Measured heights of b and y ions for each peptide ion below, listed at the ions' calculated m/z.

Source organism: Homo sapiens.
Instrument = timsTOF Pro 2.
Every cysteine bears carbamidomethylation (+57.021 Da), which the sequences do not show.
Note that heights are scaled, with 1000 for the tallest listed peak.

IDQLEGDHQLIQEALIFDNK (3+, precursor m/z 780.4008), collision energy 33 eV
523.2511:536 y4
539.2824:775 y9^2+
575.2804:471 b10^2+
599.3035:442 b5
631.8224:536 b11^2+
636.3351:464 y5
695.8517:522 b12^2+
749.4192:812 y6
771.3519:130 b7
795.8915:928 b14^2+
908.4108:587 b8
908.9756:1000 b16^2+
935.4707:551 y16^2+
949.4989:384 y8
992.0128:804 y17^2+
1036.4694:283 b9
1056.0420:478 y18^2+
1113.5555:551 y19^2+
1190.6416:420 y10
1262.6376:80 b11

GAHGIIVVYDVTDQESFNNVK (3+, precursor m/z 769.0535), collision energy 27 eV
246.1812:604 y2
360.2242:587 y3
374.2292:521 b8^2+
474.2671:545 y4
513.2744:599 b10^2+
549.3143:343 b6
562.8086:653 b11^2+
591.2753:682 y10^2+
613.3324:537 b12^2+
621.3355:529 y5
640.8095:735 y11^2+
648.3828:723 b7
670.8459:678 b13^2+
698.3230:471 y12^2+
708.3675:1000 y6
734.8752:765 b14^2+
747.4512:595 b8
799.3965:558 b15^2+
829.3889:591 y14^2+
837.4101:641 y7
842.9125:368 b16^2+
910.5145:421 b9
935.4651:463 y16^2+
965.4687:211 y8
973.4681:525 b18^2+
1025.5415:504 b10
1080.0238:331 b20^2+
1080.4956:384 y9
1124.6099:240 b11
1181.5433:273 y10
1225.6576:401 b12

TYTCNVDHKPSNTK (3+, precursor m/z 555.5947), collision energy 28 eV
248.1605:521 y2
265.1183:362 b2
463.7382:284 y8^2+
546.2882:479 y5
650.3091:518 y11^2+
674.3832:222 y6
700.8330:1000 y12^2+
759.8357:93 b13^2+
782.3646:305 y13^2+
811.4421:234 y7
854.3349:147 b7
926.4690:177 y8
1139.5803:308 y10

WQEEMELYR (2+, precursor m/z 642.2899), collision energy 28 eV
315.1452:722 b2
444.1878:1000 b3
451.2664:617 y3
573.2303:152 b4
580.3090:465 y4
704.2708:713 b5
711.3494:752 y5
833.3134:222 b6
840.3920:518 y6
946.3975:43 b7
969.4346:687 y7
1097.4932:48 y8
1109.4608:391 b8

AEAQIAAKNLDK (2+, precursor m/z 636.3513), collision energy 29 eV
262.1397:1000 y2
375.2238:593 y3
400.1827:602 b4
489.2667:495 y4
513.2667:736 b5
584.3038:361 b6
655.3409:208 b7
688.3988:366 y6
759.4359:690 y7
783.4359:421 b8
872.5200:569 y8
897.4789:417 b9
1000.5786:292 y9
1071.6157:435 y10
1125.5898:347 b11

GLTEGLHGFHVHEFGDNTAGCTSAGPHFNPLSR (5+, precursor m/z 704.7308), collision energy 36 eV
458.2245:421 b5
472.2878:449 y4
548.2883:848 y10^2+
571.3086:472 b6
586.3307:449 y5
591.8044:202 y11^2+
642.3282:792 y12^2+
643.3254:758 b12^2+
708.3675:303 b7
722.3435:534 y13^2+
733.3992:382 y6
750.8542:1000 y14^2+
781.3810:511 b14^2+
786.3728:556 y15^2+
867.4052:730 b16^2+
870.4581:360 y7
912.4574:259 b9
924.4266:652 b17^2+
967.5108:388 y8
974.9504:489 b18^2+
1024.5323:534 y9
1038.9797:455 b20^2+
1049.5164:242 b10
1053.4766:371 y20^2+
1095.5695:309 y10
1148.5847:242 b11
1182.6014:315 y11
1285.6437:236 b12
1618.7761:287 b15

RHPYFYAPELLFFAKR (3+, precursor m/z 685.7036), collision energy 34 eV
294.1673:422 b2
334.6976:99 y5^2+
351.1795:854 b5^2+
374.2510:245 y3
432.7112:427 b6^2+
468.2298:1000 b7^2+
521.3195:562 y4
554.2834:47 b4
560.8293:698 y9^2+
581.2775:411 b9^2+
596.3478:453 y10^2+
637.8195:729 b10^2+
668.3879:604 y5
677.8795:286 y11^2+
694.3615:438 b11^2+
701.3518:630 b5
781.4719:766 y6
864.4152:646 b6
894.5560:224 y7
935.4523:698 b7
1023.5986:594 y8
1120.6514:234 y9
1161.5476:328 b9
1274.6317:188 b10
1387.7157:135 b11

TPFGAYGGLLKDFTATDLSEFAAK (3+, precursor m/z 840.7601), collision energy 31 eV
346.1761:726 b3
436.2554:371 y4
474.2347:213 b5
553.3057:609 b11^2+
610.8192:868 b12^2+
637.2980:756 b6
652.3301:660 y6
684.3533:609 b13^2+
734.8772:721 b14^2+
765.4141:559 y7
770.3958:777 b15^2+
878.4330:619 b17^2+
880.4411:477 y8
885.4697:675 y16^2+
934.9751:903 b18^2+
942.4911:584 y18^2+
977.5091:1000 b10
978.4911:538 b19^2+
981.4888:710 y9
1043.0125:833 b20^2+
1052.5259:477 y10
1059.5414:894 y20^2+
1088.0520:477 y21^2+
1116.5466:614 b21^2+
1152.0652:538 b22^2+
1153.5735:335 y11
1161.5863:756 y22^2+
1187.5837:487 b23^2+
1415.6689:254 y13